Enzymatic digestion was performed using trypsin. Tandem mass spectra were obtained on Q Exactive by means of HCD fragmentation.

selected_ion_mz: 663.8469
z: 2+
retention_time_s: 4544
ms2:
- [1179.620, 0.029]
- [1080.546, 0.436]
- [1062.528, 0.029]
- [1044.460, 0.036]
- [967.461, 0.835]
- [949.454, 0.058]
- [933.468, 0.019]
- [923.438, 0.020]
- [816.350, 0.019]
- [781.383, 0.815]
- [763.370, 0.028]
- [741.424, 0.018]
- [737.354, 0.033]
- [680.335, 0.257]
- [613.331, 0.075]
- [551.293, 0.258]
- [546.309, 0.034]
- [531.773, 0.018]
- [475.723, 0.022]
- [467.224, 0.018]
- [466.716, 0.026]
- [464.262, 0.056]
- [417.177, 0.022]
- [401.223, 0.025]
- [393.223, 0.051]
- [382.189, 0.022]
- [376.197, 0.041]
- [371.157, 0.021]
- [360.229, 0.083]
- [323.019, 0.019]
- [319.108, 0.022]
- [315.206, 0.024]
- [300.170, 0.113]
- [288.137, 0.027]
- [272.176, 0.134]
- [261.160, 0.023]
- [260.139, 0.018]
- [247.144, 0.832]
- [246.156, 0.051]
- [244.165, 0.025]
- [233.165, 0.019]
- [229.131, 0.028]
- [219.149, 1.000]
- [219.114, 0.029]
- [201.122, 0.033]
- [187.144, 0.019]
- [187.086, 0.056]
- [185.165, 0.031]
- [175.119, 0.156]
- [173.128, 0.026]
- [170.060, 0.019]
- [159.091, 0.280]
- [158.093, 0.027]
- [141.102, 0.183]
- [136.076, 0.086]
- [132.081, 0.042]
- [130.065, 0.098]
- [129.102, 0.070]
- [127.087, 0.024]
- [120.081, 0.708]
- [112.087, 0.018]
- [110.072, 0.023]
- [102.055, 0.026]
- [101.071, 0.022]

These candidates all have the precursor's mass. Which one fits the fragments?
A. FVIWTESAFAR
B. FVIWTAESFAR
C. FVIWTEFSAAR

Chosen: A (FVIWTESAFAR). Matching b and y ions: 13 for A, 11 for B and 11 for C.

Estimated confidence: 99%
Explained peaks: y1 at 175.119, y2 at 246.156, y3 at 393.223, y4 at 464.262, y5 at 551.293, y6 at 680.335, y7 at 781.383, y8 at 967.461, y9 at 1080.546, y10 at 1179.620, b2 at 247.144, b3 at 360.229, b4 at 546.309, y1-NH3 at 158.093, y3-NH3 at 376.197, y7-H2O at 763.370, y7-H2O++ at 382.189, y8-H2O at 949.454, y8-NH3++ at 475.723, y9-H2O at 1062.528, y9-H2O++ at 531.773, b2-H2O at 229.131, a2 at 219.149, internal AF at 219.114, internal WT-CO at 260.139, internal IW-CO at 272.176, internal WT at 288.137, internal IW at 300.170, internal WTE at 417.177, immonium E at 102.055, immonium R-NH3 at 112.087, immonium F at 120.081, immonium W at 159.091